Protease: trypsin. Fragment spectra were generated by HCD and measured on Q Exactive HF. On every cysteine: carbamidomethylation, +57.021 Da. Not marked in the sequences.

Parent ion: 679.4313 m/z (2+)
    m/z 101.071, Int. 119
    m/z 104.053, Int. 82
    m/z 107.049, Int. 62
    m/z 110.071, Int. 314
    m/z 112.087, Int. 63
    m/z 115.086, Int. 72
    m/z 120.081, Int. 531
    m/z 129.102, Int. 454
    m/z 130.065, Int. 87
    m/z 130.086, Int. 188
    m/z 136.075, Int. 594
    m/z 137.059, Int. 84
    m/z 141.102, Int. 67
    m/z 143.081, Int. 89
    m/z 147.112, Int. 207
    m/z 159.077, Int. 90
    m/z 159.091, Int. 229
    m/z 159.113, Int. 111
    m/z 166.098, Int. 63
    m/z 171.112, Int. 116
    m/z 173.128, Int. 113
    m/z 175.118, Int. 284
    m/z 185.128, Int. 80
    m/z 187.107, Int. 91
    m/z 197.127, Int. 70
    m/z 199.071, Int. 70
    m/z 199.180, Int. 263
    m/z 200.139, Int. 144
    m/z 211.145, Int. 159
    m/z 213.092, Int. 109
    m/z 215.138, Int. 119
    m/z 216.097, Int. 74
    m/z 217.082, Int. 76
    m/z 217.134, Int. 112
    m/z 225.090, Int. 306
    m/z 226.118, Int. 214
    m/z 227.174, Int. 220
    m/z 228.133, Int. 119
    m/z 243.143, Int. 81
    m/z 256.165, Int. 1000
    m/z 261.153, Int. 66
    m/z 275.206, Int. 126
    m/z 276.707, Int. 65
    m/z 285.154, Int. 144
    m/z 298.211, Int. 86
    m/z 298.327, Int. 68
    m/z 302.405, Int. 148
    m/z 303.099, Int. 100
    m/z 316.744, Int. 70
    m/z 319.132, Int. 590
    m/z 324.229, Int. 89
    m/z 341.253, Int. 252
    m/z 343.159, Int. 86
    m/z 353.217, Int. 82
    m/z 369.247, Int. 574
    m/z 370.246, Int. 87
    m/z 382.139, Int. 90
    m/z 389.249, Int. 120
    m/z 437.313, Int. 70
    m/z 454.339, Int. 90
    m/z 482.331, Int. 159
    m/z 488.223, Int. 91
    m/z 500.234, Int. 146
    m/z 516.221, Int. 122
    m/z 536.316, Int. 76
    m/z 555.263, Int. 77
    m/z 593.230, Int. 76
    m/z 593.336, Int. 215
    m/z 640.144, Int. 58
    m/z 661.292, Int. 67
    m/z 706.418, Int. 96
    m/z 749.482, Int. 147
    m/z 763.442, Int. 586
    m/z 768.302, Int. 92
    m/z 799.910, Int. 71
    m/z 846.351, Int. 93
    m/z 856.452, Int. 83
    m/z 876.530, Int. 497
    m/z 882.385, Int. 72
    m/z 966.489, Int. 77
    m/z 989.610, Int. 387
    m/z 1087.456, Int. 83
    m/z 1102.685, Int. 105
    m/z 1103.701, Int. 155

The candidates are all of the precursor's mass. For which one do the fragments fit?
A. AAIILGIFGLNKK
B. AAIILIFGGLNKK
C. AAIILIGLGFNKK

C. The matched b and y ions number 11 for A, 11 for B and 14 for C.

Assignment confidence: 99%
Peak identities: a2 = 115.086; imm. F = 120.081; y1-18 = 129.102; y1-17 = 130.086; b2 = 143.081; y1 = 147.112; int GLG = 228.133; b3 = 256.165; y2 = 275.206; int AII = 298.211; a4 = 341.253; b4 = 369.247; y3 = 389.249; a5 = 454.339; b5 = 482.331; y4 = 536.316; y5 = 593.336; y6 = 706.418; y7 = 763.442; y8 = 876.530; y9 = 989.610; y10 = 1102.685